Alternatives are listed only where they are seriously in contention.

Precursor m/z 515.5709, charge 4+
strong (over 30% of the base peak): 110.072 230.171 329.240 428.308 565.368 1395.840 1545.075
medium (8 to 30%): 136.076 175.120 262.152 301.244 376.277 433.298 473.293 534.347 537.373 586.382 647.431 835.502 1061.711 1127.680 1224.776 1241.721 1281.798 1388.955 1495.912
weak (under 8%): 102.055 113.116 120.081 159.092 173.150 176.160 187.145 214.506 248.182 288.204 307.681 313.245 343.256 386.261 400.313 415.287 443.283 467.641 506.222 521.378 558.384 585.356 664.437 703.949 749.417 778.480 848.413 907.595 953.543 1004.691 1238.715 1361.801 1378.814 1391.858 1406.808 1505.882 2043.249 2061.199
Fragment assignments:
376.28: y1 +K[TMT6plex]
433.30: y2 +G
534.35: y3 +T
647.43: y4 +I
1004.69: y5 +K[TMT6plex]
1061.71: y6 +G
1224.78: y7 +Y
1281.80: y8 +G
1395.84: y9 +N
329.24: b1 +[TMT6plex]-V
428.31: b2 +V
565.37: b3 +H
664.44: b4 +V
778.48: b5 +N
835.50: b6 +G
415.29: y2-H2O
1378.81: y9-NH3
301.24: a1
400.31: a2
537.37: a3
110.07: imm H
136.08: imm Y
230.17: tag ion
Match: [TMT6plex]-VVHVNGYGK[TMT6plex]ITGK[TMT6plex], probability 99%
Formula: C86[13C]12H162N21[15N]3O23; Precursor mass error: -0.6 ppm; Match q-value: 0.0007; Source protein: Dihydrolipoyl dehydrogenase, mitochondrial (DLD, P09622); Protein positions: 147-159; Neutral mass: 2058.254 Da; Residues the ladder does not order: none

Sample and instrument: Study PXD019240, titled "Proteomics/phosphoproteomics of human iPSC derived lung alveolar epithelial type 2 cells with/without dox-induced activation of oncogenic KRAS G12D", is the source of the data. Sampled organism(s): Homo sapiens. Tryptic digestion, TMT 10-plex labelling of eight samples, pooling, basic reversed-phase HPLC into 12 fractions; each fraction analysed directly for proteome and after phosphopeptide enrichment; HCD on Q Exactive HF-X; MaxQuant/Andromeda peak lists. Cleavage enzyme: trypsin. What were the spectra measured on? Q Exactive HF-X. The peak lists were processed by MaxQuant, which moves fragments of known charge to their 1+ m/z.